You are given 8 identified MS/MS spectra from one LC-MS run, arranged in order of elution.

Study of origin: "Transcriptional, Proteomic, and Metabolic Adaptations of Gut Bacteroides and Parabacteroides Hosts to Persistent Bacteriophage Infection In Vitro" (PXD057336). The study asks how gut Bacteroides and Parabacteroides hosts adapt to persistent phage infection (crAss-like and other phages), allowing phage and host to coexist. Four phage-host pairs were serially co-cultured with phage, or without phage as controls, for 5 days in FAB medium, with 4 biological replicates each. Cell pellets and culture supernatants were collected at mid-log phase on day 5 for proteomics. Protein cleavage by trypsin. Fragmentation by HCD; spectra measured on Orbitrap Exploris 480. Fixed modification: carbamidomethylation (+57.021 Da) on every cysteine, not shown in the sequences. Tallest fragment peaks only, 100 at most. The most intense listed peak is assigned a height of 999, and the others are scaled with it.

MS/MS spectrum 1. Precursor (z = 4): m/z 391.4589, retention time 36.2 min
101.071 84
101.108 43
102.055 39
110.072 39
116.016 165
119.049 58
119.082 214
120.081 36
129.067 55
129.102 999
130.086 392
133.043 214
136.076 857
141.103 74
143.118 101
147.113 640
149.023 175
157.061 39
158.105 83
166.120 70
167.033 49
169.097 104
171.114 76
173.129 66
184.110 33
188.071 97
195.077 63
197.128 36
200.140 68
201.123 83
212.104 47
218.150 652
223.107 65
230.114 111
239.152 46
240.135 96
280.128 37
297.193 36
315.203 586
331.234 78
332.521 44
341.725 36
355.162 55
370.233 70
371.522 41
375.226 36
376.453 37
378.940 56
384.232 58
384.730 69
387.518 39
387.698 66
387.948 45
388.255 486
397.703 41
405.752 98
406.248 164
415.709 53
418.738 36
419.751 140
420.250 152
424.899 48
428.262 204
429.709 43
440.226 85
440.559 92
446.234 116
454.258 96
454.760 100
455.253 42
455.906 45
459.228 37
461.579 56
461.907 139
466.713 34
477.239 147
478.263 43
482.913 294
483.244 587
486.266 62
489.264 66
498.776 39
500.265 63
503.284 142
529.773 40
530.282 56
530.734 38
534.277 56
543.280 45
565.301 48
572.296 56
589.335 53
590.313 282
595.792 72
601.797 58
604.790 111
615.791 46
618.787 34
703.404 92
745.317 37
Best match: ARKPGSIGACSYPAK, very strong, 99%
Formula: C67H111N21O20S
Mass error: +1.9 ppm
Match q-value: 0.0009
Measured neutral mass: 1561.806 Da
Interpreted peaks:
y1-H2O+ 129.102
imm. Y 136.076
y2+ 218.150
y1+ 147.113
y3+ 315.203
y1-NH3+ 130.086
imm. C(cam) 133.043
b9++ 419.751
y2-NH3+ 201.123
y3++ 158.105
y2-H2O+ 200.140
b8++ 384.232
b11-H2O++ 534.277
y5+ 565.301
b11++ 543.280
y4+ 478.263
imm. K 101.108
y3-H2O+ 297.193
b8-H2O++ 375.226

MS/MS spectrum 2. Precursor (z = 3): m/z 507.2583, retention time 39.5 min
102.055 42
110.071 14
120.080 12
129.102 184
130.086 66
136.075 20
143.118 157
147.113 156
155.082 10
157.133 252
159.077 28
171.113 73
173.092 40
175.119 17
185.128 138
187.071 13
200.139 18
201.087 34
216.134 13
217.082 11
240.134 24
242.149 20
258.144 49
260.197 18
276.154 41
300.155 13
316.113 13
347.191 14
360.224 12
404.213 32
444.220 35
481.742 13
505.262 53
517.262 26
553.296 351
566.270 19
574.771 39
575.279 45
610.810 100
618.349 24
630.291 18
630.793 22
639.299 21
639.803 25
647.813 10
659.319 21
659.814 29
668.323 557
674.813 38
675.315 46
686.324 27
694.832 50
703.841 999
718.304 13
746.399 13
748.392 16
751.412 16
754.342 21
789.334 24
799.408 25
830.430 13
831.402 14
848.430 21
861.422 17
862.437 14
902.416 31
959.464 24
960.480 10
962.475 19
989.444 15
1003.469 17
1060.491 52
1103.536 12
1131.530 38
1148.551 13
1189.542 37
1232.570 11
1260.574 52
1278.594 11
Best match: IADDTRTEITGAEK, very strong, 99%
Formula: C62H106N18O26
Mass error: +0.3 ppm
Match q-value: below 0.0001
Measured neutral mass: 1518.753 Da
Interpreted peaks:
y13++ 703.841
y12++ 668.323
y10++ 553.296
a2+ 157.133
y1-H2O+ 129.102
y1+ 147.113
b2+ 185.128
y11++ 610.810
y1-NH3+ 130.086
y5+ 505.262
y13-H2O++ 694.832
y2-H2O+ 258.144
imm. E 102.055
y2+ 276.154
AE-CO internal 173.092
AE internal 201.087
y4+ 404.213
b8+ 902.416
y12-NH3++ 659.814
TG internal 159.077
y6+ 618.349
y8+ 848.430
y12-H2O++ 659.319
y3+ 347.191
y8-NH3+ 831.402
b3+ 300.155
AD internal 187.071
y8-H2O+ 830.430
DT internal 217.082

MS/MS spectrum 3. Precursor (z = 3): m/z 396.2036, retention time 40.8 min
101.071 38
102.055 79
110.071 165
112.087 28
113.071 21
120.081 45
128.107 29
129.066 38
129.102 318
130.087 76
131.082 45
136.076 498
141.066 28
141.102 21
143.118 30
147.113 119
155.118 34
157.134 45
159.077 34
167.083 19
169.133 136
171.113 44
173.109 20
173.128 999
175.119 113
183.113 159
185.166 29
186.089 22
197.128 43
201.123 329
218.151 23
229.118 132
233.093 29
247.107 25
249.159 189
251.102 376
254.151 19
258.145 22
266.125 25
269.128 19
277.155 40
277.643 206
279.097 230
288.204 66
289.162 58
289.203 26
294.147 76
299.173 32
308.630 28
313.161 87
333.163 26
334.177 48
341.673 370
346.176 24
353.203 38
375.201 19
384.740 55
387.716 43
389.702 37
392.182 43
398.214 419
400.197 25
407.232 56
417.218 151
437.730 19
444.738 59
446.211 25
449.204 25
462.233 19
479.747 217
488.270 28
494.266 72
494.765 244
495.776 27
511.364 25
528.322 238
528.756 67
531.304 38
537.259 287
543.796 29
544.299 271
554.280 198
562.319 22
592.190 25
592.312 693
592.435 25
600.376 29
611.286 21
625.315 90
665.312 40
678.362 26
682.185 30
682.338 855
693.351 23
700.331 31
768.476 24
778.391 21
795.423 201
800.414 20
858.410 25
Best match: LDYLGAHQNR, very strong, 99%
Formula: C51H79N17O16
Mass error: -0.1 ppm
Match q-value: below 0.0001
Measured neutral mass: 1185.589 Da
Interpreted peaks:
y6+ 682.338
imm. Y 136.076
y7++ 398.214
DY-CO internal 251.102
y6++ 341.673
a2+ 201.123
y9++ 537.259
DY internal 279.097
y8++ 479.747
y4++ 277.643
y7+ 795.423
y4+ 554.280
YL-CO internal 249.159
imm. H 110.071
y3+ 417.218
b2+ 229.118
y1+ 175.119
y5+ 625.315
y5++ 313.161
y2+ 289.162
YLG internal 334.177
LG internal 171.113
b3+ 392.182
YL internal 277.155
y6-NH3+ 665.312
GA internal 129.066
imm. Q 101.071
y7-NH3++ 389.702
LG-CO internal 143.118
imm. R-NH3 112.087
y6-NH3++ 333.163
y3-NH3+ 400.197
HQ internal 266.125
DYLG internal 449.204
y7-NH3+ 778.391
y4-NH3++ 269.128

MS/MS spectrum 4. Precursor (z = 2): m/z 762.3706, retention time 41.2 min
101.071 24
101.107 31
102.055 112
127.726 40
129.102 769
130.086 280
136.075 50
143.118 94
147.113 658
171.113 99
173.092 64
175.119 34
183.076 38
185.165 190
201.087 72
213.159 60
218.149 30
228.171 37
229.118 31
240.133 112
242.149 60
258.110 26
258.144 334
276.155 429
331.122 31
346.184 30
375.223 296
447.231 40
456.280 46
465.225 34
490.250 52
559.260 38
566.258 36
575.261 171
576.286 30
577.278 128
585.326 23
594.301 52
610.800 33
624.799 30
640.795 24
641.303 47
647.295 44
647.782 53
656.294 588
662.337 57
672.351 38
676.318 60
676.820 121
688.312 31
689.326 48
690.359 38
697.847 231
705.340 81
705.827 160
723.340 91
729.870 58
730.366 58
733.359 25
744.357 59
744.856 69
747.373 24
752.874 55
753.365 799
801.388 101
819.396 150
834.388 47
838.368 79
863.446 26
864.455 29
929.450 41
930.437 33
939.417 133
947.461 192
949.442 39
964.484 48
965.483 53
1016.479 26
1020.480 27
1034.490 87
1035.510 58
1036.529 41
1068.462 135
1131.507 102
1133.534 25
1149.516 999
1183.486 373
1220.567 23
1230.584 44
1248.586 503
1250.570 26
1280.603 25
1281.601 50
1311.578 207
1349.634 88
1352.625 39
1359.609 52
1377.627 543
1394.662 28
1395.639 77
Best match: EAGYRLEQSDVEK, very strong, 99%
Formula: C64H102N18O25
Mass error: +0.2 ppm
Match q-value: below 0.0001
Measured neutral mass: 1522.727 Da
Interpreted peaks:
b10+ 1149.516
parent-H2O++ 753.365
y1-H2O+ 129.102
y1+ 147.113
b12+ 1377.627
b11+ 1248.586
y2+ 276.155
y2-H2O+ 258.144
y3+ 375.223
y1-NH3+ 130.086
y12++ 697.847
b8+ 947.461
b10++ 575.261
b7+ 819.396
b5+ 577.278
a1+ 102.055
b10-H2O+ 1131.507
b7-H2O+ 801.388
a12+ 1349.634
b9+ 1034.490
y6+ 705.340
b2+ 201.087
a2+ 173.092
y11++ 662.337
y4+ 490.250
b12-H2O+ 1359.609
imm. Y 136.075
y7+ 834.388
b11-H2O+ 1230.584
b8-H2O+ 929.450
b5-H2O+ 559.260
b2-H2O+ 183.076
b6-H2O+ 672.351
b6+ 690.359
b10-H2O++ 566.258
b8-H2O++ 465.225
b8-NH3+ 930.437
VE internal 229.118
y6-NH3+ 688.312
QSD internal 331.122
imm. K 101.107
b11++ 624.799
b9-H2O+ 1016.479
b3+ 258.110
imm. Q 101.071

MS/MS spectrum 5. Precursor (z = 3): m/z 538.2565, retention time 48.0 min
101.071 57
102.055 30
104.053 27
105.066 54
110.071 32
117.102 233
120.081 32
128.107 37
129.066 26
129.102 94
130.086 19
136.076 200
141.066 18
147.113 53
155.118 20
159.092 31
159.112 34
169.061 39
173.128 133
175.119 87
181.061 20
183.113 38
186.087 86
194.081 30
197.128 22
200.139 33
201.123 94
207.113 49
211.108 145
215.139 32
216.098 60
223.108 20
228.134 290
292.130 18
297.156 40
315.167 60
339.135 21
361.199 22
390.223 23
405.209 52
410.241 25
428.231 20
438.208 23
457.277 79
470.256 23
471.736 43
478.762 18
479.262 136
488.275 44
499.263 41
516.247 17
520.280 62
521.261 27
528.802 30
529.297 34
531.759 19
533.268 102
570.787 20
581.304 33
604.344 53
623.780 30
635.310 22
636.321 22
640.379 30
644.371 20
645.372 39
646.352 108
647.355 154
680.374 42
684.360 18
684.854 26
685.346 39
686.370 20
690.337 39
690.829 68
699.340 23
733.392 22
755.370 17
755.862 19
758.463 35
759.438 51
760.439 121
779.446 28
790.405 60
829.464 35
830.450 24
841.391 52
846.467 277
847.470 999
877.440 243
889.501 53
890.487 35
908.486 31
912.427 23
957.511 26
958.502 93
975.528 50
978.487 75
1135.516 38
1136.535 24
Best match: SQQETMEVVDKYR, strong, 90%
Formula: C67H109N19O25S
Mass error: -5.3 ppm
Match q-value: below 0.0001
Measured neutral mass: 1611.748 Da
Interpreted peaks:
imm. Y 136.076
y1+ 175.119
y11-NH3++ 690.829
b2+ 216.098
imm. Q 101.071
y5+ 680.374
y11-H2O++ 690.337
y4+ 581.304
y7+ 908.486
imm. E 102.055
y6+ 779.446
imm. M 104.053
y6++ 390.223
y11++ 699.340
y10++ 635.310
y9++ 570.787
Looks chimeric with: VQSLLQTER (2+, m/z 537.30): b2+ 228.134, b3+ 315.167, y3+ 405.209, y4+ 533.268, y5+ 646.352, y6+ 759.438, y7+ 846.467

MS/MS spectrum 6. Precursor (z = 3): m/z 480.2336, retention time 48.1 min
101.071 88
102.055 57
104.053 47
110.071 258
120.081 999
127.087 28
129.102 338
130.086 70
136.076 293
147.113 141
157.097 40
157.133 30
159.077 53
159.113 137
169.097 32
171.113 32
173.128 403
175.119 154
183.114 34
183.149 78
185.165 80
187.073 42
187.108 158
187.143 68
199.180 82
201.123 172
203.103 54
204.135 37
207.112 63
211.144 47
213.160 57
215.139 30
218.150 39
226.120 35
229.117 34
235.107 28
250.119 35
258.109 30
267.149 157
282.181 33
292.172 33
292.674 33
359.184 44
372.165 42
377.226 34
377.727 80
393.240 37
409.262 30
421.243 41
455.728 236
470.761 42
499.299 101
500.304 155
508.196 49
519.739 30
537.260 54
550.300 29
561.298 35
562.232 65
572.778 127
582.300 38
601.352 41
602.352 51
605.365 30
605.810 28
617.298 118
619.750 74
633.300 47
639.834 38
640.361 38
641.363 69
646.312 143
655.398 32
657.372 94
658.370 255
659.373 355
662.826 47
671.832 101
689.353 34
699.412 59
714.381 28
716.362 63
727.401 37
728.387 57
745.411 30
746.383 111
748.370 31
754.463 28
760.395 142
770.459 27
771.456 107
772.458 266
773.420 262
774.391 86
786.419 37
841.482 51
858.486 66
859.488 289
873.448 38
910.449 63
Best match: FFAYHGVGQQER, very strong, 99%
Formula: C66H91N19O18
Mass error: +0.0 ppm
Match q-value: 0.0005
Measured neutral mass: 1437.679 Da
Interpreted peaks:
imm. F 120.081
imm. Y 136.076
imm. H 110.071
y8++ 455.728
a2+ 267.149
y1+ 175.119
y11++ 646.312
y10++ 572.778
y5+ 617.298
imm. Q 101.071
y8+ 910.449
y6+ 716.362
imm. E 102.055
y9++ 537.260
AYH internal 372.165

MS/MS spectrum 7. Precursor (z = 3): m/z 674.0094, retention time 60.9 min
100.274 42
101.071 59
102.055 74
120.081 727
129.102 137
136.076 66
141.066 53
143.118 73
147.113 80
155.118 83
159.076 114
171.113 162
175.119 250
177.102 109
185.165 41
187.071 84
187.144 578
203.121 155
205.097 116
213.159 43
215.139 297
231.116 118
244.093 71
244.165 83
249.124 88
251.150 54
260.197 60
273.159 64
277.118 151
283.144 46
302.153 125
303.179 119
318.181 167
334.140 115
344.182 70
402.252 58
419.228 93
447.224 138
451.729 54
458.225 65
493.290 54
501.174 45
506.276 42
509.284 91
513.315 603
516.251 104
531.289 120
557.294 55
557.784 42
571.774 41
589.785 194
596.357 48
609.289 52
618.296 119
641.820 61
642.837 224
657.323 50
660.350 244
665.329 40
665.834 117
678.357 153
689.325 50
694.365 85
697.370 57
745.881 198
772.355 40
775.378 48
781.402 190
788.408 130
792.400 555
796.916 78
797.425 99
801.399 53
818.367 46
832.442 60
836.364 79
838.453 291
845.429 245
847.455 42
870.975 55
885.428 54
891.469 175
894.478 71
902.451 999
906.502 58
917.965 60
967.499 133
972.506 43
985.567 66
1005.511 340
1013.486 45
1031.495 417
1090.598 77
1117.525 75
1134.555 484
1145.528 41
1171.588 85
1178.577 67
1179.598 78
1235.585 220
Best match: VMAVEPTDSPVLSGGAPGAHK, strong, 90%
Formula: C87H142N24O29S
Mass error: -1.6 ppm
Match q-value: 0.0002
Measured neutral mass: 2019.006 Da
Interpreted peaks:
y16++ 745.881
y9+ 781.402
a2+ 203.121
y1-H2O+ 129.102
b3+ 302.153
b2+ 231.116
y5+ 509.284
y8+ 694.365
y1+ 147.113
y12+ 1090.598
imm. E 102.055
y10+ 894.478
y17-H2O++ 801.399
Looks chimeric with: IGFEGGQM[Oxidation]PIQR (2+, m/z 674.84): b2+ 171.113, y1+ 175.119, y2+ 303.179, b3+ 318.181, b4+ 447.224, y4+ 513.315, y5+ 660.350, b7+ 689.325, y6+ 788.408, b8+ 836.364, y7+ 845.429, y8+ 902.451, y9+ 1031.495, y11+ 1235.585

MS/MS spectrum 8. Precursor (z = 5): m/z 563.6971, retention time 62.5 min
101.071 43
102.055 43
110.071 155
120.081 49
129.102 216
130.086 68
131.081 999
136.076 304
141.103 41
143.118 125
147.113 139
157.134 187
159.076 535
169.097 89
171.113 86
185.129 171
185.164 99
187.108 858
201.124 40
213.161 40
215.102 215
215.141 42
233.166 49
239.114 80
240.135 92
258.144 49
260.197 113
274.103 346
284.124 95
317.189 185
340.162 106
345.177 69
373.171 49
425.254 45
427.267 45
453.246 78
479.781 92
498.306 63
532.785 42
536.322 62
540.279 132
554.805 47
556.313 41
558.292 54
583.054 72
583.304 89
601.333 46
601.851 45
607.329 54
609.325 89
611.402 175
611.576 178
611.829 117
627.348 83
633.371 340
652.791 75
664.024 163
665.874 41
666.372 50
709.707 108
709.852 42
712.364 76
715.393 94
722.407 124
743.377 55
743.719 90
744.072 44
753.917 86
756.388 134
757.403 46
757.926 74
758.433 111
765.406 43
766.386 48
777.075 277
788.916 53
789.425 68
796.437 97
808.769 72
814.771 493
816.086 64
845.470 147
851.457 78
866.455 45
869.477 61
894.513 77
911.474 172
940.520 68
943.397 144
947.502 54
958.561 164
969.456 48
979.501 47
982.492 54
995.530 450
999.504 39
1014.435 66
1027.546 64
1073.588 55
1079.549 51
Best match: SADVLTTHPAGSYALEKDDKDQLVLK, very strong, 99%
Formula: C123H200N32O43
Mass error: +1.6 ppm
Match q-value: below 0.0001
Measured neutral mass: 2813.449 Da
Interpreted peaks:
a2+ 131.081
DV-CO internal 187.108
b2+ 159.076
y22+++ 814.771
y18++ 995.530
b3+ 274.103
imm. Y 136.076
y21+++ 777.075
y1-H2O+ 129.102
DV internal 215.102
y16++ 911.474
y8+ 958.561
y18+++ 664.024
imm. H 110.071
y1+ 147.113
y12++ 722.407
y2+ 260.197
y13++ isotope 758.433
y19+++ 709.707
TTH internal 340.162
VL-CO internal 185.164
y8++ 479.781
EK-H2O internal 240.135
PA internal 169.097
TH internal 239.114
LTTH internal 453.246
y13++ 757.926
a4+ 345.177
y1-NH3+ 130.086
y9+ 1073.588
y11++ isotope 666.372
EK internal 258.144
b4+ 373.171
imm. Q 101.071
imm. E 102.055
LT internal 215.141
y11++ 665.874
PA-CO internal 141.103
VL internal 213.161
Looks chimeric with: ALKGQIPADYPYVVR (3+, m/z 563.98): b2+ 185.129, b5+ 498.306, y4+ 536.322, y5+ 633.371, y6+ 796.437, y9+ 1079.549